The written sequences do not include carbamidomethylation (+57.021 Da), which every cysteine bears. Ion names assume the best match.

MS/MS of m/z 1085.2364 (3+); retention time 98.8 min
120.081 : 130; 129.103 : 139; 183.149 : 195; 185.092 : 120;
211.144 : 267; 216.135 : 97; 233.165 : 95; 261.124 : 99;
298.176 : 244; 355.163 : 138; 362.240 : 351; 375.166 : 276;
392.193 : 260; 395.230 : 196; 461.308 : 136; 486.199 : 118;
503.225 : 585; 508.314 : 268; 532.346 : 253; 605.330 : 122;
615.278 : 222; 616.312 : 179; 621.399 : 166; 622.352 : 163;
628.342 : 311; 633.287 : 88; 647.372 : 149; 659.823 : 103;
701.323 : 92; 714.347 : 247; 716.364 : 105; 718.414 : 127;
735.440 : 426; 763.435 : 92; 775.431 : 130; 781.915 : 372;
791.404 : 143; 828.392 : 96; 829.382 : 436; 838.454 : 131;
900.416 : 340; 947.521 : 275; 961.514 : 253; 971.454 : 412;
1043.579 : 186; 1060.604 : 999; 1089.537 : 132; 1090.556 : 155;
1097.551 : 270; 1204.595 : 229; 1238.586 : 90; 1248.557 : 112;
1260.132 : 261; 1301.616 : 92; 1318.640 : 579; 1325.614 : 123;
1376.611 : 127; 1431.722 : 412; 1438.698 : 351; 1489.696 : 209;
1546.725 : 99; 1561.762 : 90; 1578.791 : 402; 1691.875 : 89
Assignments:
mz,ion
362.240,y3 +SKK
461.308,y4 +V
532.346,y5 +A
647.372,y6 +D
775.431,y7 +Q
961.514,y8 +W
1090.556,y9 +E
1204.595,y10 +N
1318.640,y11 +N
659.823,y11^2+
1431.722,y12 +I
716.364,y12^2+
1578.791,y13 +F
1691.875,y14 +L
1097.551,y18^2+
1260.132,y21^2+ +PDI
211.144,b2 +LP
298.176,b3 +S
395.230,b4 +P
508.314,b5 +I
621.399,b6 +L
735.440,b7 +N
947.521,b9 +PD
1060.604,b10 +I
129.103,y1-18
1301.616,y11-17
1561.762,y13-17
718.414,b7-17
1043.579,b10-17
183.149,a2
185.092,int PS
216.135,int SK
261.124,int PY
375.166,int PYN
503.225,int PYNQ
616.312,int PYNQL
622.352,int PSPILN
120.081,imm(F)
Putative peptide: LPSPILNPDIPYNQLFINNEWQDAVSKK
Confidence: very high
Modifications: none; Molecular formula: C150H229N37O44; Error: +1.7 ppm; Cleavages seen: 20 of 27; Organism: Homo sapiens; Order not fixed by the main ion series: L1-P2, P8-D9, P11-Q14, S26-K28

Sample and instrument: organism=Homo sapiens. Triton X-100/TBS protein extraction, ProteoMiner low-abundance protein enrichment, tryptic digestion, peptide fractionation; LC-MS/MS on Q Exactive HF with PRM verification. Conditions of this sample: material: kidney tissue; method: LC-MS/MS, Q Exactive HF. Fragmentation was done with HCD.